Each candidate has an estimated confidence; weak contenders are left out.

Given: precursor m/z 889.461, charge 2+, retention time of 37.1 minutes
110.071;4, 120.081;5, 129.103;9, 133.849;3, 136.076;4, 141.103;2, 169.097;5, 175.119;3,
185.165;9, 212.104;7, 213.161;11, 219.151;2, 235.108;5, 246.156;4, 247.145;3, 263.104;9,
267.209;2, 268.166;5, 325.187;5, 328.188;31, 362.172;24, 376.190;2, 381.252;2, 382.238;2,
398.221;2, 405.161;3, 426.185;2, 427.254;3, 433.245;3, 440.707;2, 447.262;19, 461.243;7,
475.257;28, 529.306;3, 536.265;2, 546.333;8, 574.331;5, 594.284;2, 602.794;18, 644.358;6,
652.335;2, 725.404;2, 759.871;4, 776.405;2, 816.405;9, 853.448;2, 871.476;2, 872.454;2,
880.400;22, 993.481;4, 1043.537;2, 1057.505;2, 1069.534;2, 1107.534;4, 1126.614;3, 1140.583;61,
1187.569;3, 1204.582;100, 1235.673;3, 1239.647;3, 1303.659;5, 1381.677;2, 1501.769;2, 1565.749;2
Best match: LVDFVPNLPM[Oxidation]NEAFR
P(correct): 0.90
PTMs: oxidation on M10; Calculated monoisotopic mass: 1776.8869 Da; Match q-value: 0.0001; From protein: Cell division protein FtsZ (ftsz2, Q6LX52); Protein positions: 184-198; Taxon: Methanococcus maripaludis; Precursor neutral mass: 1776.907 Da
Fragment annotation: 1204.582 -> y(10), 1140.583 -> y(10)-CH4SO, 328.188 -> b(3), 475.257 -> b(4), 362.172 -> int VDF, 880.400 -> y(7), 447.262 -> a(4), 602.794 -> y(10)(2+), 213.161 -> b(2), 816.405 -> y(7)-CH4SO, 185.165 -> a(2), 263.104 -> int DF, 546.333 -> a(5), 212.104 -> int PN, 461.243 -> int VDFV, 120.081 -> immonium F, 574.331 -> b(5), 1303.659 -> y(11), 235.108 -> int DF-CO, 325.187 -> int PNL, 993.481 -> y(8), 1107.534 -> y(9), 1239.647 -> y(11)-CH4SO, 175.119 -> y(1), 1187.569 -> y(10)-NH3, 247.145 -> int FV, 440.707 -> y(7)(2+), 594.284 -> y(10)-NH3(2+), 652.335 -> y(11)(2+), 1043.537 -> y(9)-CH4SO, 1565.749 -> y(13), 219.151 -> int FV-CO

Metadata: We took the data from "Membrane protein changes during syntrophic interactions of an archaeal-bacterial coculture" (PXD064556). The study covers Nitratidesulfovibrio vulgaris str. Hildenborough and Methanococcus maripaludis S2. Proteolysis was carried out with trypsin. Instrument and fragmentation method: Orbitrap Exploris 480, HCD.